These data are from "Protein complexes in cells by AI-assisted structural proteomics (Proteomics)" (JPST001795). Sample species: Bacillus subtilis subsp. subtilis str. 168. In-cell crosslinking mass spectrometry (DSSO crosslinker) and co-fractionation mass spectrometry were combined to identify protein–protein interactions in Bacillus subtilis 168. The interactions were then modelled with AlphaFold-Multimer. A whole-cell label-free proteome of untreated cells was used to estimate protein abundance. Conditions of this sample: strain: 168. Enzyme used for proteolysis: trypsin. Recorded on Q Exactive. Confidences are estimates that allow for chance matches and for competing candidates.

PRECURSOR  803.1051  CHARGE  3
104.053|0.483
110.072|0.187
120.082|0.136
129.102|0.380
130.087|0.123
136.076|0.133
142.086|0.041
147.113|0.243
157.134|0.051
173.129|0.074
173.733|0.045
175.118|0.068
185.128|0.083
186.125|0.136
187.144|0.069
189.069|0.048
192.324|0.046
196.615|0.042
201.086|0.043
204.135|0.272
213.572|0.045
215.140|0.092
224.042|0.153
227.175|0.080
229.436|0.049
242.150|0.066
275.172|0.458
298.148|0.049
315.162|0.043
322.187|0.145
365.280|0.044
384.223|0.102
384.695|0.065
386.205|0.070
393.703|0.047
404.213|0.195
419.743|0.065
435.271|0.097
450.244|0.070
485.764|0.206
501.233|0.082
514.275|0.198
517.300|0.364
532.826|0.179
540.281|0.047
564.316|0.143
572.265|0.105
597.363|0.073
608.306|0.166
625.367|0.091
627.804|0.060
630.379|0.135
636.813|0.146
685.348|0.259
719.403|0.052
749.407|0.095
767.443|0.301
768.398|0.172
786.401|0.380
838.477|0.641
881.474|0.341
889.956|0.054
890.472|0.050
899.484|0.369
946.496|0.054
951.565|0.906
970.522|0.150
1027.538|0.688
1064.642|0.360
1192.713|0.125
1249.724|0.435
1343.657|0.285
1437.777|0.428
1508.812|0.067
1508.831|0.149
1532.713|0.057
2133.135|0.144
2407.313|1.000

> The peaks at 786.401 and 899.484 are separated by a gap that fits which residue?
Observed difference: 113.083. Matching residue: leucine or isoleucine (L/I). Residue mass: 113.084.

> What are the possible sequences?
KGEADAITIAGMGGALIAHILEAGK
ID confidence: 99%

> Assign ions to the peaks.
immonium M 104.053
immonium H 110.072
y1-H2O 129.102
y1-NH3 130.087
y1 147.113
int(AI-CO) 157.134
int(AI) 185.128
b2 186.125
int(IT-CO) 187.144
int(GM) 189.069
int(EA) 201.086
y2 204.135
int(IT) 215.140
int(LI) 227.175
int(IAG) 242.150
y3 275.172
b3 315.162
int(IAH) 322.187
y7^2+ 384.223
b8-H2O^2+ 384.695
b4 386.205
b8^2+ 393.703
y4 404.213
y8^2+ 419.743
int(LIAH) 435.271
b9^2+ 450.244
b10^2+ 485.764
b5 501.233
b11^2+ 514.275
y5 517.300
y10^2+ 532.826
b6 572.265
b13^2+ 608.306
y13^2+ 625.367
b14-H2O^2+ 627.804
y6 630.379
b14^2+ 636.813
b7 685.348
y15^2+ 719.403
y7 767.443
b8-H2O 768.398
b8 786.401
y8 838.477
b9-H2O 881.474
b9 899.484
y9 951.565
b10 970.522
b11 1027.538
y10 1064.642
y12 1192.713
y13 1249.724
b15 1343.657
y15 1437.777
y16 1508.831
b22 2133.135
p 2407.313

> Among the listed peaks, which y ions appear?
y1, y2, y3, y4, y5, y6, y7, y8, y9, y10, y12, y13, y15 and y16.

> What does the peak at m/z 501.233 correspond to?
Ion b5 is the peak at m/z 501.233: the first 5 residues (KGEAD), charge 1+.